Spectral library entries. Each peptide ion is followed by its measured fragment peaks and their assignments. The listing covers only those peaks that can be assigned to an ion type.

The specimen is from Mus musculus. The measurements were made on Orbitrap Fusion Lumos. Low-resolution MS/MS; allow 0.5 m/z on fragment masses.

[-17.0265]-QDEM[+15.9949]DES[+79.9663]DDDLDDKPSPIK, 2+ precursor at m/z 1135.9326
129.13: 61 y1-H2O
147.09: 30 y1
199.16: 17 a2
227.13: 37 b2
328.14: 53 a3
356.18: 54 b3
357.22: 100 y3
358.18: 26 y3 M+1
444.27: 27 y4
485.11: 27 b4-H2O
503.18: 32 b4
541.29: 82 y5
542.14: 27 y5 M+1
618.14: 24 b5
669.39: 59 y6
670.36: 26 y6 M+1
778.57: 21 y14-H3PO4++
784.55: 32 y7
881.39: 21 y8-H2O
899.53: 46 y8
1012.51: 20 y9
1242.55: 26 y11
Chance of being right: 0.99